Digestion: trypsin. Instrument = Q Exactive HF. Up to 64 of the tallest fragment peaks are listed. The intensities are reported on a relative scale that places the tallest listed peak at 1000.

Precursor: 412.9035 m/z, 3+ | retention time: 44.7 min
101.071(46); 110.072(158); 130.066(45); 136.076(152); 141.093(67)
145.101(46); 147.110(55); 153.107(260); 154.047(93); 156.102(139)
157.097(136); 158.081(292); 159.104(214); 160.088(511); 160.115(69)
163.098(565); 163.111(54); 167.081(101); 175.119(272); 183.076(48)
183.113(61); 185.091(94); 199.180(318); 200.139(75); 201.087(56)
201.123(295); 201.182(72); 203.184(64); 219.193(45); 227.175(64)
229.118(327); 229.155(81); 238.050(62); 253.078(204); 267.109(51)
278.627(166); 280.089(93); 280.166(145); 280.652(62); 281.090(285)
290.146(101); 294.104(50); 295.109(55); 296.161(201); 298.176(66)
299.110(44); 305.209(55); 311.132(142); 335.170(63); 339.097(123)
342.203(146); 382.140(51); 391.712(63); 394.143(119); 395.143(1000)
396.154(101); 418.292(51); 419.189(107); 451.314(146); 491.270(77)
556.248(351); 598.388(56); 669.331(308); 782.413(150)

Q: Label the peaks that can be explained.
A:
mz,ion
175.119,y1 +R
290.146,y2 +D
419.189,y3 +E
556.248,y4 +H
278.627,y4 2+
669.331,y5 +L
335.170,y5 2+
782.413,y6 +L
391.712,y6 2+
227.175,b2 +LL
342.203,b3 +D
199.180,a2
110.072,imm(H)

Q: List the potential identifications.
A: LLDLLLHEDR - 0.99

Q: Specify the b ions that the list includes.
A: b2 and b3.

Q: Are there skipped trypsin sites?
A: There are none.

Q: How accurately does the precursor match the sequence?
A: That is an error of +1.0 ppm, since the calculated m/z is 412.9031.